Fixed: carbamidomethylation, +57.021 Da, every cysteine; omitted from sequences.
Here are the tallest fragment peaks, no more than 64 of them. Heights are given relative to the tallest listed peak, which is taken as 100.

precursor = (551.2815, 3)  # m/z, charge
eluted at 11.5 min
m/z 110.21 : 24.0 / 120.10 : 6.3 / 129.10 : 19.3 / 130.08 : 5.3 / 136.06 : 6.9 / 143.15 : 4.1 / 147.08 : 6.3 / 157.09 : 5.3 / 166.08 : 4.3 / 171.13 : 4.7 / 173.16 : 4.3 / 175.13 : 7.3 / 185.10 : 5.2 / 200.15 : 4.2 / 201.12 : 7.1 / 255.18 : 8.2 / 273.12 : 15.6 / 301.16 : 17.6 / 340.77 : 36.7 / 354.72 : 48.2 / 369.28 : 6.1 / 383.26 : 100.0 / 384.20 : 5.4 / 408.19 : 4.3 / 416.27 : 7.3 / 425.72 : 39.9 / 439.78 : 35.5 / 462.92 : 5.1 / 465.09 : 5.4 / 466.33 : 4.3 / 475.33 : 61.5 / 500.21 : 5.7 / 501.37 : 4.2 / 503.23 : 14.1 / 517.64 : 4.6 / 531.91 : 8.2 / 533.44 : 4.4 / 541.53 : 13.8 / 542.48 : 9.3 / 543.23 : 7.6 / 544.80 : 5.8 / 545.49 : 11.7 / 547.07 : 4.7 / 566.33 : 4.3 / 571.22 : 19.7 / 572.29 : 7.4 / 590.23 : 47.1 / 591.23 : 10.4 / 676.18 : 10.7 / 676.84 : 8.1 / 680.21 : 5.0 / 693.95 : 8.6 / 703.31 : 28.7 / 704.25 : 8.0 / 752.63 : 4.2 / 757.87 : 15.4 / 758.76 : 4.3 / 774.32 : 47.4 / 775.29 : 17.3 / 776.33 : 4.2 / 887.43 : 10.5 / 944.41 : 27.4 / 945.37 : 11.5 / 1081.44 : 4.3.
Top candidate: HYAQAHGIAISSGSPR - 99%
Theoretical neutral mass: 1650.8227 Da
Matched intensity: 70%
Cleavages seen: 12 of 15
Species: Drosophila melanogaster
Residues the ladder does not order: A3-Q4, G13-P15
Assignments: 136.06: imm. Y, 157.09: y1-H2O, 175.13: y1, 255.18: y2-NH3, 273.12: a2, 301.16: b2, 354.72: b6(2+), 383.26: b7(2+), 416.27: y4, 439.78: b8(2+), 475.33: b9(2+), 500.21: b4, 503.23: y5, 531.91: b10(2+), 541.53: y11(2+), 543.23: a5, 545.49: p-H2O(3+), 566.33: b11-H2O(2+), 571.22: b5, 590.23: y6, 591.23: y6 M+1, 676.18: y14(2+), 703.31: y7, 704.25: y7 M+1, 757.87: y15(2+), 774.32: y8, 775.29: y8 M+1, 887.43: y9, 944.41: y10, 945.37: y10 M+1, 1081.44: y11

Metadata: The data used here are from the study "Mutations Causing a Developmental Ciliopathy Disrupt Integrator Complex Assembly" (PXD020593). Species in the dataset: Drosophila melanogaster and Homo sapiens. Sample conditions: strain: S2. Proteins were subjected to digestion with trypsin. The peptides were measured on Orbitrap Fusion. Low-resolution MS/MS; allow 0.5 m/z on fragment masses.